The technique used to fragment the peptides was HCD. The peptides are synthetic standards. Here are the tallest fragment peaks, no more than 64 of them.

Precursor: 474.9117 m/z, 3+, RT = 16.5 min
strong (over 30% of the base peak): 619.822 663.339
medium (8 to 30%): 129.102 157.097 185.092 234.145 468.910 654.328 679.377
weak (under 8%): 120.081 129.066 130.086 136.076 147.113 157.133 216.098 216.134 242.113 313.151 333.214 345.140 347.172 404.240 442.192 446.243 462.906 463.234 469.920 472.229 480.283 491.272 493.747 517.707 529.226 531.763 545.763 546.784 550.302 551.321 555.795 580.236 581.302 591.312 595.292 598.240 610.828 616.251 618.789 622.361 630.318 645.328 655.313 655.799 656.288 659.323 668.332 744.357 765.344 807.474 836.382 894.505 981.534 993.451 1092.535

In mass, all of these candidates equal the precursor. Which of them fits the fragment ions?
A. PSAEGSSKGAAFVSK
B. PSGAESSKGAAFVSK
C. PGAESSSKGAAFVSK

Pick B, PSGAESSKGAAFVSK.

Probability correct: 99%
Marked peaks: 147.113 = y1, 234.145 = y2, 333.214 = y3, 480.283 = y4, 551.321 = y5, 622.361 = y6, 679.377 = y7, 807.474 = y8, 404.240 = y8^2, 894.505 = y9, 981.534 = y10, 491.272 = y10^2, 555.795 = y11^2, 591.312 = y12^2, 619.822 = y13^2, 663.339 = y14^2, 185.092 = b2, 242.113 = b3, 313.151 = b4, 442.192 = b5, 529.226 = b6, 744.357 = b8, 472.229 = b11^2, 545.763 = b12^2, 595.292 = b13^2, 129.102 = y1-18, 130.086 = y1-17, 216.134 = y2-18, 546.784 = y11-18^2, 654.328 = y14-18^2, 157.097 = a2, 468.910 = precursor-18^3, 129.066 = int(GA), 216.098 = int(SGA), 345.140 = int(SGAE), 347.172 = int(GAAF), 120.081 = immonium F